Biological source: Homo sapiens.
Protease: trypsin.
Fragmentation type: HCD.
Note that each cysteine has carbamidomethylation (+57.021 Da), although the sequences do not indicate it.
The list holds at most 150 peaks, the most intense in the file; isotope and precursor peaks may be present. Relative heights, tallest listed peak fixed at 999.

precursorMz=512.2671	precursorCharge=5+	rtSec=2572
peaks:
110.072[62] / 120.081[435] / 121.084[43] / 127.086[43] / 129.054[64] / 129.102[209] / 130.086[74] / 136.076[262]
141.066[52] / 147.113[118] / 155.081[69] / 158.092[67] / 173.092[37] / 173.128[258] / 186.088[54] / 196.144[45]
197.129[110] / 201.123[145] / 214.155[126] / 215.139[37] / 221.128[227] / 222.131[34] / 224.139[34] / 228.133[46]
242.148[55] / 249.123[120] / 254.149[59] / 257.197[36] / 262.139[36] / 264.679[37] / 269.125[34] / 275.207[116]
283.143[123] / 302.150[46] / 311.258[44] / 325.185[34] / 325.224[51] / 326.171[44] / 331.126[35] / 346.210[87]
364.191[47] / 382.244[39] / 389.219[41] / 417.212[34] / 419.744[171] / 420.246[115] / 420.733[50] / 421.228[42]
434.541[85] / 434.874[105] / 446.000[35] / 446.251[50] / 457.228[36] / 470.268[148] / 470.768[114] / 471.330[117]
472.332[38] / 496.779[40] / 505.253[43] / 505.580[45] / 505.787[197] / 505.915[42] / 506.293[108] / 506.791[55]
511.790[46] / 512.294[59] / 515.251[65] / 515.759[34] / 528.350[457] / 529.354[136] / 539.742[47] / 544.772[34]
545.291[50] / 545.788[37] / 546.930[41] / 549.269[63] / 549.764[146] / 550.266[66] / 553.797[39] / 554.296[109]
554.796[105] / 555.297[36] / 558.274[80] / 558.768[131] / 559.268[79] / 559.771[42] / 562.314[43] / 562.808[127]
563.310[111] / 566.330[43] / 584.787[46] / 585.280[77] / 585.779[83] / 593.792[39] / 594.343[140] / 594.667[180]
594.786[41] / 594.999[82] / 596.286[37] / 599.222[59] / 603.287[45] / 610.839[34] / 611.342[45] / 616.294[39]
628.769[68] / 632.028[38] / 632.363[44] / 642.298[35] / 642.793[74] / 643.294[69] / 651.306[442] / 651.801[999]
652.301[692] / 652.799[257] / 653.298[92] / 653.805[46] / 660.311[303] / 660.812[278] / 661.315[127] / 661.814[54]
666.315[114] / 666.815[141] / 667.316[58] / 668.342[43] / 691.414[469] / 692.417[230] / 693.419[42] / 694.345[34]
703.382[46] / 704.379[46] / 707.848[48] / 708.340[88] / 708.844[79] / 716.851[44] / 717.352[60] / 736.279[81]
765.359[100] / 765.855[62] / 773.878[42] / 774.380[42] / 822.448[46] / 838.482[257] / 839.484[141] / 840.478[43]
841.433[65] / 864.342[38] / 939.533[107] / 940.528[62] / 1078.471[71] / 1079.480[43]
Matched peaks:
110.072: immonium H
120.081: immonium F
121.084: immonium F 13C
127.086: internal GP-CO
129.102: y1-H2O
130.086: y1-NH3
136.076: immonium Y
147.113: y1
155.081: internal GP
158.092: internal NA-CO
173.092: internal AT
186.088: internal NA
197.129: internal PV
214.155: a2
215.139: internal LT
221.128: internal TF-CO
222.131: internal TF-CO 13C
224.139: b2-H2O
228.133: internal LN
242.148: b2
249.123: internal TF
254.149: internal GPV
257.197: y2-H2O
264.679: y5++
275.207: y2
325.185: b3-H2O
325.224: internal PVK
326.171: b3-NH3
331.126: internal GSAD
346.210: y6++
382.244: internal GPVK
417.212: internal YGPV
419.744: y7++
420.246: y7++ 13C
470.268: y8++
470.768: y8++ 13C
471.330: y4
472.332: y4 13C
496.779: y9-H2O++
505.787: y9++
506.293: y9++ 13C
506.791: y9++ 13C2
515.251: b9-NH3++
528.350: y5
529.354: y5 13C
553.797: y10-H2O++
554.296: y10-NH3++
554.796: y10-NH3++ 13C
555.297: y10-NH3++ 13C2
558.274: b10-H2O++
558.768: b10-NH3++
559.268: b10-NH3++ 13C
559.771: b10-NH3++ 13C2
562.808: y10++
563.310: y10++ 13C
566.330: b5-H2O
593.792: b11-H2O++
610.839: y11-NH3++
611.342: y11-NH3++ 13C
651.306: b12-H2O++
651.801: b12-NH3++
652.301: b12-NH3++ 13C
652.799: b12-NH3++ 13C2
653.298: b12-NH3++ 13C3
660.311: b12++
660.812: b12++ 13C
661.315: b12++ 13C2
661.814: b12++ 13C3
691.414: y6
692.417: y6 13C
693.419: y6 13C2
703.382: b6-H2O
704.379: b6-H2O 13C
707.848: b13-H2O++
708.340: b13-NH3++
708.844: b13-NH3++ 13C
716.851: b13++
717.352: b13++ 13C
765.359: b14-NH3++
765.855: b14-NH3++ 13C
773.878: b14++
774.380: b14++ 13C
838.482: y7
839.484: y7 13C
841.433: b7-NH3
939.533: y8
940.528: y8 13C
Proposed peptides:
* QLTLQHHMGSADLNATFYGPVKK with an M+1 precursor, probability 90%
Modified residues: none
Protein: Cullin-3 (CUL3, Q13618)
Species: Homo sapiens
Measured neutral mass: 2556.299 Da (M+1 peak)